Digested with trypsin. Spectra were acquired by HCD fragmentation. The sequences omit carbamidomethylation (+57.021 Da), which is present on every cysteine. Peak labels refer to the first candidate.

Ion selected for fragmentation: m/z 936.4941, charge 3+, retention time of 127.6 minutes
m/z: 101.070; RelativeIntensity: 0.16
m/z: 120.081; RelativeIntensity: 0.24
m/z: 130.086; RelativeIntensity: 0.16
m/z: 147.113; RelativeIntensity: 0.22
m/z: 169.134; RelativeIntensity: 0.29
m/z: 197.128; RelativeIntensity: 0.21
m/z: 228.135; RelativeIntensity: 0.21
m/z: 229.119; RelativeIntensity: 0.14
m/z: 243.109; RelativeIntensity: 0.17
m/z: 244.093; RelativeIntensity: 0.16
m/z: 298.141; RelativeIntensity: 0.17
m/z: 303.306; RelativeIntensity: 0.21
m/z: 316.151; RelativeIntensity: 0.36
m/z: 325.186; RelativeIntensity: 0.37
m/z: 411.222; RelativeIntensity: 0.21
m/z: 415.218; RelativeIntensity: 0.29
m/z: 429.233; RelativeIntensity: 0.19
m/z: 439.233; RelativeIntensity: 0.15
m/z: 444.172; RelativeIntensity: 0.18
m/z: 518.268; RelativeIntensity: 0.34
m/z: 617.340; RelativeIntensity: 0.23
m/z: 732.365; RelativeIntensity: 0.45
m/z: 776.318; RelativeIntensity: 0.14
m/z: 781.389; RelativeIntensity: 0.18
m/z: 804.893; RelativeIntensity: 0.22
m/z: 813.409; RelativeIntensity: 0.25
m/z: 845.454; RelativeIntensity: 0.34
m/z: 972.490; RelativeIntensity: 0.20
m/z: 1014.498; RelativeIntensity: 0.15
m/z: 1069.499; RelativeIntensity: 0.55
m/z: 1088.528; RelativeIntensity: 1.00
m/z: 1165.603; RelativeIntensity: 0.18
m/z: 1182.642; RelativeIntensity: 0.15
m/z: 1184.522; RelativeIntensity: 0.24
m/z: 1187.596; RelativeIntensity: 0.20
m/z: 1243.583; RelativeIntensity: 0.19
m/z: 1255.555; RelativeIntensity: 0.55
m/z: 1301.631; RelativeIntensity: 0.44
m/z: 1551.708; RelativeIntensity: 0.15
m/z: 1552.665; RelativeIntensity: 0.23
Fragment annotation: {"1088.528": "y9", "732.365": "y6", "1301.631": "y11", "325.186": "internal-PVQ", "316.151": "b3", "518.268": "y4", "845.454": "y7", "169.134": "internal-PV-28", "415.218": "internal-DSLV", "813.409": "y14(2+)", "617.340": "y5", "804.893": "y14-17(2+)", "147.113": "y1", "411.222": "b4-18", "197.128": "internal-PV", "228.135": "internal-VQ", "1187.596": "y10", "429.233": "b4", "1165.603": "b12-17", "243.109": "internal-QN", "298.141": "b3-18", "101.070": "immonium Q", "130.086": "y1-17", "244.093": "internal-NE", "1182.642": "b12", "229.119": "b2"}
Possible identities: {"IDSLVANAGVLEPVQNVNEIDVNAWK": "90%"}
PTMs: none
Molecular formula: C124H199N33O41
Calculated mass: 2806.4501 Da
Error: +3.7 ppm
Intensity explained: 68%
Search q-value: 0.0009
Precursor neutral mass: 2806.460 Da